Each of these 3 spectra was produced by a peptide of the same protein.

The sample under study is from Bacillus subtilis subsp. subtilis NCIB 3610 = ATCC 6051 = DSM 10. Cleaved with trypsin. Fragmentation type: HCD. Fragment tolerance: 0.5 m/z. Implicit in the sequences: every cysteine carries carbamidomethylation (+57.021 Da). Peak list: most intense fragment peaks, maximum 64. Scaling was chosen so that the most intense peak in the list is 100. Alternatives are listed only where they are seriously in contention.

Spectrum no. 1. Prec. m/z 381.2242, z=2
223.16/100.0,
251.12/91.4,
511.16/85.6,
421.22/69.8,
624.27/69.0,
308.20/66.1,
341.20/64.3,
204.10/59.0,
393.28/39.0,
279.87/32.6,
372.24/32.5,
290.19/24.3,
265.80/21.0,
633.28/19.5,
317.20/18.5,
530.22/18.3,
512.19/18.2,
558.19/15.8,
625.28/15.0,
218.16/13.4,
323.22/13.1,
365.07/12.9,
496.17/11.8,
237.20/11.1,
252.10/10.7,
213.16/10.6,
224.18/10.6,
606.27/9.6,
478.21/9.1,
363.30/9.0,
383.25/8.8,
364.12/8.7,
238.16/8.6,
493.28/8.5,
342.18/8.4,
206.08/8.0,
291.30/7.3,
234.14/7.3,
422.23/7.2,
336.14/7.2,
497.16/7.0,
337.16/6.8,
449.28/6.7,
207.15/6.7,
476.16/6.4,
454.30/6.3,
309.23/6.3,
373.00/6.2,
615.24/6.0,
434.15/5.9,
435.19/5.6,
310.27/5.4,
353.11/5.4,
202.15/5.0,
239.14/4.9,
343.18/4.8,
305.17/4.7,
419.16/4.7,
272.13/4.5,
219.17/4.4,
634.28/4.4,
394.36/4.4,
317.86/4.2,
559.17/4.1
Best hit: HLGIHGK 99%
Ion assignments: 204.10 [y2], 223.16 [a2], 251.12 [b2], 279.87 [b5 2+], 290.19 [b3-H2O], 308.20 [b3], 323.22 [y3-H2O], 341.20 [y3], 372.24 [precursor-H2O 2+], 421.22 [b4], 422.23 [b4 M+1], 454.30 [y4], 511.16 [y5], 512.19 [y5 M+1], 558.19 [b5], 559.17 [b5 M+1], 615.24 [b6], 624.27 [y6], 625.28 [y6 M+1]

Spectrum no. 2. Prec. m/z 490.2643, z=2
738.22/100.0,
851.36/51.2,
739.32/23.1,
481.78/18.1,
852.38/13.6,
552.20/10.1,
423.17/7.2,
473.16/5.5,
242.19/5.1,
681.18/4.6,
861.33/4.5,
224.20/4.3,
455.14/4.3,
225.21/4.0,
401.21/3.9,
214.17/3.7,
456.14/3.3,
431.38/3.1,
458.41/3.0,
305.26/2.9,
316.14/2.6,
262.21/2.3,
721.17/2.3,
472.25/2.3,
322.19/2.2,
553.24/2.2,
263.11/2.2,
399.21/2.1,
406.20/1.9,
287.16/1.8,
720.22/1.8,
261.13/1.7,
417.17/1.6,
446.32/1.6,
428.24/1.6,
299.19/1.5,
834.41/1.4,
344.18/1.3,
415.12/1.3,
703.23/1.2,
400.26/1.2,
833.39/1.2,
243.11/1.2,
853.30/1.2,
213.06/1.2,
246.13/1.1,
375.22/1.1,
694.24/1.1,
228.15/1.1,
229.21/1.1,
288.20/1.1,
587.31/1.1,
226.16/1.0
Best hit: KIGEETFR 99%
Ion assignments: 214.17 [a2], 224.20 [b2-H2O], 242.19 [b2], 322.19 [y2], 423.17 [y3], 552.20 [y4], 553.24 [y4 M+1], 681.18 [y5], 721.17 [y6-NH3], 738.22 [y6], 739.32 [y6 M+1], 851.36 [y7], 852.38 [y7 M+1]

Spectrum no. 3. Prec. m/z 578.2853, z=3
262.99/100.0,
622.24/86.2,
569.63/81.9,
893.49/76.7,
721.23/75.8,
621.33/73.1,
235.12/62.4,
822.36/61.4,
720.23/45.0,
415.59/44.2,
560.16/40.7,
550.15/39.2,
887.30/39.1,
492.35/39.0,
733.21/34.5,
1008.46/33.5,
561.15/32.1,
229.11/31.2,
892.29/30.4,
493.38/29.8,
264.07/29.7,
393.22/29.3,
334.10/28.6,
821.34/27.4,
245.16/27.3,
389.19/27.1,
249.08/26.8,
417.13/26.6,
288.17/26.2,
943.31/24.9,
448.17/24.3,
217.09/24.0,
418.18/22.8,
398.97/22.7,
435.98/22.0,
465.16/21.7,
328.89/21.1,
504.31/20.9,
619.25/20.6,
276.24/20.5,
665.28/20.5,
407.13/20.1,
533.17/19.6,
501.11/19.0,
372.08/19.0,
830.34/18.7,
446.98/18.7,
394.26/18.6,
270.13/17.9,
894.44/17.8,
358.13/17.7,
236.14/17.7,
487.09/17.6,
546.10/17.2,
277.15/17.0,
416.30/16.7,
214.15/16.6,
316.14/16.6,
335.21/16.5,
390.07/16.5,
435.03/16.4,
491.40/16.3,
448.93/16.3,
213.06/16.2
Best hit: EFLDEVLGPNDDITR 99%
Ion assignments: 249.08 [a2], 276.24 [y2], 372.08 [b3-H2O or y3-NH3], 389.19 [y3], 415.59 [y7 2+], 487.09 [b4-H2O or y4-NH3], 501.11 [y9 2+ or b9 2+], 504.31 [y4], 550.15 [y10 2+], 619.25 [y5], 733.21 [y6 or b6], 830.34 [y7], 887.30 [y8]

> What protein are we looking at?
L-threonine dehydratase biosynthetic IlvA (ilvA, P37946).

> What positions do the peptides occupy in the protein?
HLGIHGK (98-104), KIGEETFR (248-255), EFLDEVLGPNDDITR (354-368).

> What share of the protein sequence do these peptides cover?
30 of 422 residues; coverage 7%.